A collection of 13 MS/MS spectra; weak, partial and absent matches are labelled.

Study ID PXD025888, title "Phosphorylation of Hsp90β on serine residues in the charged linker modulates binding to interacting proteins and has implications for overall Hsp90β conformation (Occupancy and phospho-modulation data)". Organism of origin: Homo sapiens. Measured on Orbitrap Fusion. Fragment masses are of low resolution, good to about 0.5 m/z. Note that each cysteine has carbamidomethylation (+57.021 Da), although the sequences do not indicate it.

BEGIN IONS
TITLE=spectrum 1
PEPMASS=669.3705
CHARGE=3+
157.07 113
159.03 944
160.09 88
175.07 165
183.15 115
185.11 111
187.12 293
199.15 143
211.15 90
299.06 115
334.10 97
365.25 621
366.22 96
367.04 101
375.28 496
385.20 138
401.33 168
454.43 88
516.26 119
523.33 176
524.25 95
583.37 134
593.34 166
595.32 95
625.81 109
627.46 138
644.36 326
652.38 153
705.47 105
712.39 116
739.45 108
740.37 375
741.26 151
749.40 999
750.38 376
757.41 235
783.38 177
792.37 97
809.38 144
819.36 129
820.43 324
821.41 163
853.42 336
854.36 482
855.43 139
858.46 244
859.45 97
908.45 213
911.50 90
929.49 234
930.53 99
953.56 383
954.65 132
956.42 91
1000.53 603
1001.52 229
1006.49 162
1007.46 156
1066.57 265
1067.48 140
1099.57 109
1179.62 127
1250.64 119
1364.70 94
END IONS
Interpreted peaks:
- y3, 365.25
- y3²⁺, 183.15
- y5, 523.33
- y6, 652.38
- y7, 749.40
- y7²⁺, 375.28
- y8, 820.43
- y9, 1006.49
- y13²⁺, 757.41
- b5, 593.34
- b6, 740.37
- b7, 853.42
- b8, 1000.53
- a6, 712.39
- imm W, 159.03
- y3 13C, 366.22
- b6 13C, 741.26
- y7 13C, 750.38
- b8 13C, 1001.52
Putative IDs:
1. K[Label:13C(6)15N(2)]EDLVFIFWAPESAPLK[Label:13C(6)15N(2)] [99%]

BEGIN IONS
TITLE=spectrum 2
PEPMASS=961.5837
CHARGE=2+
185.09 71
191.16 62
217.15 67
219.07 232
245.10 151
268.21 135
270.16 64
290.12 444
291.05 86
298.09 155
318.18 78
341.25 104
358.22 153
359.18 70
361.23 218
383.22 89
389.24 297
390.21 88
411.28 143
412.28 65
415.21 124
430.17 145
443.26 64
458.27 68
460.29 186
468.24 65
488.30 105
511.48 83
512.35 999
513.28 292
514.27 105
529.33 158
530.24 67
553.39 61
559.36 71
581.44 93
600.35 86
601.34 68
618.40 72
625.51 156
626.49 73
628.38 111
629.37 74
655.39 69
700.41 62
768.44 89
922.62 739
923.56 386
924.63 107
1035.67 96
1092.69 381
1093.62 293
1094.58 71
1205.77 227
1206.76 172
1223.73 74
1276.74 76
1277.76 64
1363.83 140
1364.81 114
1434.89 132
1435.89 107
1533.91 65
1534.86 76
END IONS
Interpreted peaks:
- y2, 268.21
- y3, 415.21
- y4, 512.35
- y5, 625.51
- y8, 922.62
- y9, 1035.67
- y10, 1092.69
- y11, 1205.77
- y12, 1276.74
- y13, 1363.83
- y14, 1434.89
- y15, 1533.91
- b2, 219.07
- b3, 290.12
- b4, 389.24
- b5, 488.30
- b6, 559.36
- b7-H2O, 628.38
- b8-NH3, 700.41
- a2, 191.16
- a4, 361.23
- a5, 460.29
- a7, 618.40
- b4 13C, 390.21
- y4 13C, 513.28
- y5 13C, 626.49
- y8 13C, 923.56
- y10 13C, 1093.62
- y11 13C, 1206.76
- y12 13C, 1277.76
- y13 13C, 1364.81
- y14 13C, 1435.89
- y15 13C, 1534.86
Putative IDs:
1. AFAVVASALGIPSLLPFLK[Label:13C(6)15N(2)] [99%]

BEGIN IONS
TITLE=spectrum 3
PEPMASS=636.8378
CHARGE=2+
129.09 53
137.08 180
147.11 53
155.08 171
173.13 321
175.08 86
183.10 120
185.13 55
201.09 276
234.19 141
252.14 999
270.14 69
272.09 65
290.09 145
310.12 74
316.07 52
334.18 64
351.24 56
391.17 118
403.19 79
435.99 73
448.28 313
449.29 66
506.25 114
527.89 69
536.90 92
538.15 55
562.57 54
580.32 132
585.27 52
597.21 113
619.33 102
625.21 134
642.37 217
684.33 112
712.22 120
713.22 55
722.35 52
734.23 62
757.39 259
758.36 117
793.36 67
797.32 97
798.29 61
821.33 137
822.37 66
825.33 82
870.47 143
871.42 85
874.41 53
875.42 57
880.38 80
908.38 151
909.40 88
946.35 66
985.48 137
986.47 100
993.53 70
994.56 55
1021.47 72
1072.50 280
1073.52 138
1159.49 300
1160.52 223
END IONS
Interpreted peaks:
- y1, 155.08
- y2, 252.14
- y3, 351.24
- y4, 448.28
- y5, 585.27
- y6, 642.37
- y7, 757.39
- y8, 870.47
- y9, 985.48
- y10, 1072.50
- y10²⁺, 536.90
- y11, 1159.49
- y11²⁺, 580.32
- b2, 201.09
- b4, 403.19
- b8, 825.33
- b10, 1021.47
- y1-H2O, 137.08
- y2-H2O, 234.19
- y3-NH3, 334.18
- y10-H2O²⁺, 527.89
- b2-H2O, 183.10
- b3-H2O, 270.14
- a2, 173.13
- a8, 797.32
- a10, 993.53
- y4 13C, 449.29
- y7 13C, 758.36
- y8 13C, 871.42
- y9 13C, 986.47
- y10 13C, 1073.52
- y11 13C, 1160.52
Putative IDs:
1. ISSDLDGHPVPK[Label:13C(6)15N(2)] [99%]

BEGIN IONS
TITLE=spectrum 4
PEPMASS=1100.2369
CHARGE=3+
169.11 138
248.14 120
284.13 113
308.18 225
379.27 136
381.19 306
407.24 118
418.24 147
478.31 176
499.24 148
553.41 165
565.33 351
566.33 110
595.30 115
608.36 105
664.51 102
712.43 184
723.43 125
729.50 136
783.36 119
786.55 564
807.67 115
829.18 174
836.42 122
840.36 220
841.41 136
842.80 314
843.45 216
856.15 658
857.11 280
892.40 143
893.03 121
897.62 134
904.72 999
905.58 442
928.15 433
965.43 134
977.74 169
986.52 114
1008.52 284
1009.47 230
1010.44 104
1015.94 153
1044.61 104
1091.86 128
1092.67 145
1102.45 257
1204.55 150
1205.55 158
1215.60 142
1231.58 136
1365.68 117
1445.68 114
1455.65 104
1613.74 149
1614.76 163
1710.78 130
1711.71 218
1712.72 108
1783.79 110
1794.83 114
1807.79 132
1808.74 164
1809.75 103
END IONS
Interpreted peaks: none made
Putative IDs: no confident match

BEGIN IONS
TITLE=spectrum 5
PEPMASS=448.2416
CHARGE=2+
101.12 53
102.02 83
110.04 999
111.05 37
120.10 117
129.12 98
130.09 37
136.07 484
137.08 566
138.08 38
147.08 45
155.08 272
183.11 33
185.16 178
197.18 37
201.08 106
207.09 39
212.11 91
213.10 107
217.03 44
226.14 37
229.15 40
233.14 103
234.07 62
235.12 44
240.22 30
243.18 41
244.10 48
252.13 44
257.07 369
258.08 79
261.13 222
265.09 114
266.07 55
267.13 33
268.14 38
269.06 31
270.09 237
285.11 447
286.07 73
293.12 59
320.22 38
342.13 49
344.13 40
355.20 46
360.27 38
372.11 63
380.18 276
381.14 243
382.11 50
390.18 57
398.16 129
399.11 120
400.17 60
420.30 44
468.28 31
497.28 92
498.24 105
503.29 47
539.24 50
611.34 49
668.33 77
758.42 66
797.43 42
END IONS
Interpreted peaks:
- y1, 155.08
- y2, 270.09
- y3, 399.11
- y4, 498.24
- y5, 611.34
- y6, 758.42
- b2, 285.11
- b3, 398.16
- b4, 497.28
- y1-H2O, 137.08
- y2-H2O, 252.13
- b3-H2O, 380.18
- a2, 257.07
- imm F, 120.10
Putative IDs:
1. HFLVEDK[Label:13C(6)15N(2)] [99%]

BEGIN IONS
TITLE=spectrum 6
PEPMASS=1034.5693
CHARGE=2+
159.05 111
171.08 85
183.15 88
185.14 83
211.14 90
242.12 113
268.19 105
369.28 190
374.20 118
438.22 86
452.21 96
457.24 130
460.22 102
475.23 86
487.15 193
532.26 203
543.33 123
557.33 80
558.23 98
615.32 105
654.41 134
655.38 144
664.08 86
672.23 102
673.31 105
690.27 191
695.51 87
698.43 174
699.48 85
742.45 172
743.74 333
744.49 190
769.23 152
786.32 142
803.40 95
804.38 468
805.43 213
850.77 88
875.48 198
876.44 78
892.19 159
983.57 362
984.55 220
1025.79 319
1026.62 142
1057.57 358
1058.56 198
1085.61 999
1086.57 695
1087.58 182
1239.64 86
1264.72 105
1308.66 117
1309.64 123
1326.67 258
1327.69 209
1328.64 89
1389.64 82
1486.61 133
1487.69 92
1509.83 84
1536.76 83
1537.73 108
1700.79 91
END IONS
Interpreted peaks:
- y2, 268.19
- y3, 369.28
- y4, 532.26
- y6, 742.45
- y9, 983.57
- y12, 1264.72
- b4, 460.22
- b7, 804.38
- b8, 875.48
- b10, 1085.61
- b12, 1239.64
- b13, 1326.67
- b13²⁺, 664.08
- b15, 1536.76
- b5-H2O, 543.33
- b7-H2O, 786.32
- b13-H2O, 1308.66
- b13-NH3, 1309.64
- a10, 1057.57
- parent-H2O²⁺, 1025.79
- b7 13C, 805.43
- b8 13C, 876.44
- y9 13C, 984.55
- b10 13C, 1086.57
- b13 13C, 1327.69
Putative IDs:
1. R[Label:13C(6)15N(4)]GHVTQDAPIPGSPLYTIK[Label:13C(6)15N(2)] [99%]

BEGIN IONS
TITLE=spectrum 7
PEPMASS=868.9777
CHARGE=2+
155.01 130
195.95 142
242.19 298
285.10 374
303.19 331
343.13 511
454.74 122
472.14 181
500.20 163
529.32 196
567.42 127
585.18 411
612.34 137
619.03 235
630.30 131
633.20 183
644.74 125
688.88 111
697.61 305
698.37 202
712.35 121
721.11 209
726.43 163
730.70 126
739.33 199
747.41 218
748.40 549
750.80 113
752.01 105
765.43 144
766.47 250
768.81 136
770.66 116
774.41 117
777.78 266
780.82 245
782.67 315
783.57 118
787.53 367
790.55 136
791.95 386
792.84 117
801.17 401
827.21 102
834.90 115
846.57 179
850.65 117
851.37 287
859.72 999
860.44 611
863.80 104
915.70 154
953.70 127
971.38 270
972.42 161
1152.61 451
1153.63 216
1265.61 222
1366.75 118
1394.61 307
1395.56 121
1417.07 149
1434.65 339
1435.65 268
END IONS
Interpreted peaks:
- y1, 155.01
- y2, 242.19
- y3, 343.13
- y4, 472.14
- y5, 585.18
- y7, 787.53
- y9, 971.38
- y13, 1434.65
- y14²⁺, 801.17
- b2, 303.19
- b4, 529.32
- b5, 630.30
- b6, 766.47
- b10, 1152.61
- b11, 1265.61
- b12, 1394.61
- b2-H2O, 285.10
- b5-H2O, 612.34
- b7-NH3, 846.57
- b6-H2O or b13²⁺, 748.40
- b14²⁺ or y14-H2O²⁺, 791.95
- parent-H2O²⁺, 859.72
- y9 13C, 972.42
- b10 13C, 1153.63
- b12 13C, 1395.56
- y13 13C, 1435.65
Putative IDs:
1. K[Label:13C(6)15N(2)]R[Label:13C(6)15N(4)]PETK[Label:13C(6)15N(2)]PSSDLETSK[Label:13C(6)15N(2)] [99%]

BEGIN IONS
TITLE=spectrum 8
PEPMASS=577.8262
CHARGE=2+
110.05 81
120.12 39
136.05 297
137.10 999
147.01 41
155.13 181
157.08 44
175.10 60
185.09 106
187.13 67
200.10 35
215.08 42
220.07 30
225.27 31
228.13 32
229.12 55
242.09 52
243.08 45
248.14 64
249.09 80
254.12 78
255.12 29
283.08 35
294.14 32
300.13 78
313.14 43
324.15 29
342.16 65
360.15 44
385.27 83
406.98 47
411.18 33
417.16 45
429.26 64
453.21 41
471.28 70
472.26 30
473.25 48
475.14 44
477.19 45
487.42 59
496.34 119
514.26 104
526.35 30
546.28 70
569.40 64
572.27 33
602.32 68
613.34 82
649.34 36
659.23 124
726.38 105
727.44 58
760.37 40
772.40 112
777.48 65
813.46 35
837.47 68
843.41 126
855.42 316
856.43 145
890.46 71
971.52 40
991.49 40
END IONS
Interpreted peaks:
- y1, 155.13
- y2, 254.12
- y3, 385.27
- y4, 514.26
- y5, 613.34
- y6, 726.38
- y7, 855.42
- y8, 991.49
- b2, 300.13
- b3, 429.26
- y1-H2O, 137.10
- y7-H2O, 837.47
- b2-NH3, 283.08
- b3-H2O, 411.18
- y8²⁺ or y4-H2O, 496.34
- y6 13C, 727.44
- y7 13C, 856.43
Putative IDs:
1. YK[Label:13C(6)15N(2)]ELVEMVK[Label:13C(6)15N(2)] [99%]

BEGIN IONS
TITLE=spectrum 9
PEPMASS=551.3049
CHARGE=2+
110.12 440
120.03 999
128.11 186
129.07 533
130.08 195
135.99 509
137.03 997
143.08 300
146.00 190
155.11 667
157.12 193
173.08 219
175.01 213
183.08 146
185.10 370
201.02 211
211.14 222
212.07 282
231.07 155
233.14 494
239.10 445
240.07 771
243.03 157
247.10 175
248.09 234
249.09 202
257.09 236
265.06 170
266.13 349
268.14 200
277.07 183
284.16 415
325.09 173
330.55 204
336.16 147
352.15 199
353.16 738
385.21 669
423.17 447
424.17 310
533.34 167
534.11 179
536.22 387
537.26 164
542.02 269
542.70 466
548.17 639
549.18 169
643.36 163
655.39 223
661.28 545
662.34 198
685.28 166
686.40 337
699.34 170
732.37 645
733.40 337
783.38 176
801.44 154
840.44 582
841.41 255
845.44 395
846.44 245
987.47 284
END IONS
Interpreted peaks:
- y1, 155.11
- y2, 284.16
- y3, 385.21
- y4, 548.17
- y5, 661.28
- y6, 732.37
- y7, 845.44
- b2, 257.09
- y1-H2O, 137.03
- y5-H2O, 643.36
- b2-H2O, 239.10
- b2-NH3, 240.07
- b3-H2O, 352.15
- b3-NH3, 353.16
- b6-H2O, 699.34
- b7-NH3, 801.44
- y7²⁺ or b4-H2O, 423.17
- imm Y, 135.99
- y4 13C, 549.18
- y5 13C, 662.34
- y6 13C, 733.40
- y7 13C, 846.44
Putative IDs:
1. QQLALYTEK[Label:13C(6)15N(2)] [99%]

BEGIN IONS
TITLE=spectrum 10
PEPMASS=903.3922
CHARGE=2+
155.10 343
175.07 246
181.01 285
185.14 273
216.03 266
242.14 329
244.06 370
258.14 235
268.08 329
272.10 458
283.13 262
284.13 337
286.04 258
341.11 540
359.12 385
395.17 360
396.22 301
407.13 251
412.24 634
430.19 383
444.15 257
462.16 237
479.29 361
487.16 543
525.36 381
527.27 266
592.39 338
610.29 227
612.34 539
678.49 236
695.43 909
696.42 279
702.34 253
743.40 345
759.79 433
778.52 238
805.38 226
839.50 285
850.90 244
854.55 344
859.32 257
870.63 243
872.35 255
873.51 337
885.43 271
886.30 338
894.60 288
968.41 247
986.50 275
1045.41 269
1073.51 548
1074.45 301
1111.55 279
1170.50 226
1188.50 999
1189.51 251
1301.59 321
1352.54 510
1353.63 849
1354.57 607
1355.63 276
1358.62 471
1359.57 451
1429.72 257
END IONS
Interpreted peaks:
- y1, 155.10
- y2, 284.13
- y3, 412.24
- y4, 525.36
- y5, 612.34
- y6, 743.40
- y7, 872.35
- y8, 986.50
- y9, 1073.51
- y10, 1188.50
- y11, 1301.59
- y12, 1358.62
- y13, 1429.72
- y8-H2O, 968.41
- y10-H2O, 1170.50
- b2-H2O, 272.10
- b3-H2O, 359.12
- b4-H2O, 430.19
- b5-H2O, 487.16
- b10-H2O, 1045.41
- parent-H2O²⁺, 894.60
- y9 13C, 1074.45
- y10 13C, 1189.51
- y12 13C, 1359.57
Putative IDs:
1. ECSAGLDSNEMSLQEK[Label:13C(6)15N(2)] [99%]

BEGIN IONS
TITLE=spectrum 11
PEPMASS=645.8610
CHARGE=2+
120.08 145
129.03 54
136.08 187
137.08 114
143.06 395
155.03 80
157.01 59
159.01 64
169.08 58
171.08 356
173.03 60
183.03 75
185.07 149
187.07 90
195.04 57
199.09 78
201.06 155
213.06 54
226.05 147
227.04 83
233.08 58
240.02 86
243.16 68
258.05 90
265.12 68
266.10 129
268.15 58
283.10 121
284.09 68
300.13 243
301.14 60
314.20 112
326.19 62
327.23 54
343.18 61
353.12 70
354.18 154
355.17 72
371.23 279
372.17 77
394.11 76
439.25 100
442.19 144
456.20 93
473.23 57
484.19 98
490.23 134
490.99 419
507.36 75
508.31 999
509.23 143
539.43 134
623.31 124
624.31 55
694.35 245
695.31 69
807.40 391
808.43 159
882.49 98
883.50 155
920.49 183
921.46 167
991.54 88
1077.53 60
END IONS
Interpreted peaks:
- y1, 155.03
- y2, 283.10
- y4, 508.31
- y5, 623.31
- y6, 694.35
- y7, 807.40
- y8, 920.49
- y9, 991.54
- b2, 171.08
- b3, 300.13
- b4, 371.23
- b5, 484.19
- y2-H2O, 265.12
- y2-NH3, 266.10
- y3-NH3, 394.11
- y4-H2O, 490.23
- b4-H2O, 353.12
- b4-NH3, 354.18
- a2, 143.06
- a4, 343.18
- a5, 456.20
- b4 13C, 372.17
- y4 13C, 509.23
- y5 13C, 624.31
- y6 13C, 695.31
- y7 13C, 808.43
Putative IDs:
1. GLEALLADPQQK[Label:13C(6)15N(2)] [99%]

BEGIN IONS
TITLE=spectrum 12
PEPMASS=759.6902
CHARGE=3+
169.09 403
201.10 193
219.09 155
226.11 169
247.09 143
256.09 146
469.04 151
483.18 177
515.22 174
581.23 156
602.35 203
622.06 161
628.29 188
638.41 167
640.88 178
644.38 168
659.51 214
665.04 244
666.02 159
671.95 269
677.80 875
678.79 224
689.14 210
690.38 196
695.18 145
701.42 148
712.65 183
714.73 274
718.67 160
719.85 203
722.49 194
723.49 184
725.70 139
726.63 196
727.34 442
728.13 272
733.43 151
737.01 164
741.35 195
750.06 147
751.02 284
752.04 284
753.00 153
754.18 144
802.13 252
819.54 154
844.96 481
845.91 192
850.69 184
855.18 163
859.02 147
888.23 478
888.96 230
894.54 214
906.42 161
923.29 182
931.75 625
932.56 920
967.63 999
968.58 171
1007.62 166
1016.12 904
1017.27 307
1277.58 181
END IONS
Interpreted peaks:
- y2, 226.11
- y7, 701.42
- y15²⁺, 752.04
- y17²⁺, 844.96
- y19²⁺, 931.75
- y20²⁺, 967.63
- y21²⁺, 1016.12
- y21³⁺, 677.80
- b2, 247.09
- b7-H2O, 628.29
- a2, 219.09
- y18²⁺ or b18-H2O²⁺, 888.23
Putative IDs:
1. MDPASSGEGR[Label:13C(6)15N(4)]PVSGHTDTTASAK[Label:13C(6)15N(2)] [99%]

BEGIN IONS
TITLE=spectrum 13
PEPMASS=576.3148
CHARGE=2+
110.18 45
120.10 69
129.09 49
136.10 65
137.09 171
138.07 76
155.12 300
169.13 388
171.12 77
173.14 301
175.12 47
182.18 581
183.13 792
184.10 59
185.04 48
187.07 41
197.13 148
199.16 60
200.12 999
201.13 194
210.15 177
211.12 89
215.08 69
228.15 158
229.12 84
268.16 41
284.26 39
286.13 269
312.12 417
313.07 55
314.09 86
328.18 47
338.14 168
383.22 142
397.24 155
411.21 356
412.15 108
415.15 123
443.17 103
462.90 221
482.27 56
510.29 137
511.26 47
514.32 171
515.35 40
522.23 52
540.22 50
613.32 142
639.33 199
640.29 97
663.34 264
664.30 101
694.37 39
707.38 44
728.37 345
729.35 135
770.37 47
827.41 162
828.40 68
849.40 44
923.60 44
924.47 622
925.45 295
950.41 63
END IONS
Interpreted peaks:
- y1, 155.12
- y2, 286.13
- y3, 415.15
- y4, 514.32
- y5, 613.32
- y6, 728.37
- y7, 827.41
- y8, 924.47
- y8²⁺, 462.90
- b2, 228.15
- y1-H2O, 137.09
- y2-H2O, 268.16
- y3-H2O, 397.24
- b2-H2O, 210.15
- b5-NH3, 522.23
- b8-NH3, 849.40
- a2, 200.12
- y4 13C, 515.35
- y6 13C, 729.35
- y7 13C, 828.40
- y8 13C, 925.45
Putative IDs:
1. QVPVDVVEMK[Label:13C(6)15N(2)] [99%]